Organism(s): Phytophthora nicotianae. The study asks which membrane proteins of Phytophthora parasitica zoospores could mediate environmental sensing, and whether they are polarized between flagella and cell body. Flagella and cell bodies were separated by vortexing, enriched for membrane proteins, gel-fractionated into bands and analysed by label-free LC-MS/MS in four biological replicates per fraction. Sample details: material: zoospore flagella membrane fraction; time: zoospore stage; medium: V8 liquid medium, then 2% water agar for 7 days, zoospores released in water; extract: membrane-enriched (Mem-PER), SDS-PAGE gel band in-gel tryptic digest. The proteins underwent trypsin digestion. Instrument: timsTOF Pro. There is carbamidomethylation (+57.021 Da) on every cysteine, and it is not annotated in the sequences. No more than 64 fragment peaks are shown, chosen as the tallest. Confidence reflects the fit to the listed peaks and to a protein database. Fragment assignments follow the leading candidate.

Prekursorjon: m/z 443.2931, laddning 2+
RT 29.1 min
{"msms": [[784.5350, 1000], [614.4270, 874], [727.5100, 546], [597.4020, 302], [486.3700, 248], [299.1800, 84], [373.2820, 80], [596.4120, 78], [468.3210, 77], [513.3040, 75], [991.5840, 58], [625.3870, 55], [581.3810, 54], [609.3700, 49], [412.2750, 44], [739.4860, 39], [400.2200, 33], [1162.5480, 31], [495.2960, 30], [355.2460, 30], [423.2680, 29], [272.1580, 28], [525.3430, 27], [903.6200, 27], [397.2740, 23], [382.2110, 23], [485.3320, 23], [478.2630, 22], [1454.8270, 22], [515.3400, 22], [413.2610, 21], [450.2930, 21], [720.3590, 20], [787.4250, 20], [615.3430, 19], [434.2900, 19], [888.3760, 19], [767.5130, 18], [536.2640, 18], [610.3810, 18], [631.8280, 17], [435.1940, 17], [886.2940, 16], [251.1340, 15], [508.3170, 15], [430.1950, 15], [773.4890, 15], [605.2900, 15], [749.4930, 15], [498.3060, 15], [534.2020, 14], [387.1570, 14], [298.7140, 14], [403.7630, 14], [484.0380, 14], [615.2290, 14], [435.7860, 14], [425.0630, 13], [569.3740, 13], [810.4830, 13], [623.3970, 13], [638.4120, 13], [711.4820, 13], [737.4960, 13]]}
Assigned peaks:
272.1580: b(3)
373.2820: y(3)
382.2110: b(4)-H2O
400.2200: b(4)
434.2900: prec-H2O^2+
468.3210: LQIL internal
486.3700: y(4)
495.2960: b(5)-H2O
513.3040: b(5)
597.4020: y(5)-NH3
609.3700: b(6)-NH3
614.4270: y(5)
727.5100: y(6)
767.5130: y(7)-NH3
784.5350: y(7)
Possible identities:
1) TGLQILLK (very high, 99%)
Formula: C41H76N10O11; Theoretical neutral mass: 884.5695 Da; Share of listed intensity explained: 74%; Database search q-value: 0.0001; Measured neutral mass: 884.572 Da